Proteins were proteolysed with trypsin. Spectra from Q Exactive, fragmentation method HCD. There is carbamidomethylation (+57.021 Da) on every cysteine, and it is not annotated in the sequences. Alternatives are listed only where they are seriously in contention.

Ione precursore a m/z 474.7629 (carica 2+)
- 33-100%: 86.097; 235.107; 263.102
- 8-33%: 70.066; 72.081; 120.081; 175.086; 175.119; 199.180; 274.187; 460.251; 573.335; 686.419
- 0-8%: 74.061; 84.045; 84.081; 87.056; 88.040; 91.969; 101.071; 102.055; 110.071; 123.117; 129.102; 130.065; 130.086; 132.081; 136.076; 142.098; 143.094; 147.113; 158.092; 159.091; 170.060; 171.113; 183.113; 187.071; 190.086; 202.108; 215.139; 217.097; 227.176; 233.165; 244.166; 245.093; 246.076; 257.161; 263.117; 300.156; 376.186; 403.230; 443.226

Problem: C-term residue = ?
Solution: Residue: arginine (R).

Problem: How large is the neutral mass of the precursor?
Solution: 947.511 Da, obtained as 2 × (m/z − 1.00728).

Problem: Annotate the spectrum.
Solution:
| m/z | ion |
|---|---|
| 175.119 | y1 |
| 274.187 | y2 |
| 403.230 | y3 |
| 460.251 | y4 |
| 573.335 | y5 |
| 686.419 | y6 |
| 263.102 | b2 |
| 376.186 | b3 |
| 158.092 | y1-NH3 |
| 257.161 | y2-NH3 |
| 443.226 | y4-NH3 |
| 245.093 | b2-H2O |
| 88.040 | a1 |
| 235.107 | a2 |
| 171.113 | internal LG |
| 187.071 | internal GE |
| 199.180 | internal LL-CO |
| 227.176 | internal LL |
| 300.156 | internal LGE |
| 72.081 | immonium V |
| 84.045 | immonium E-H2O |
| 86.097 | immonium L/I |
| 102.055 | immonium E |
| 120.081 | immonium F |

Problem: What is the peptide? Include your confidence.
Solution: DFLLGEVR (very strong)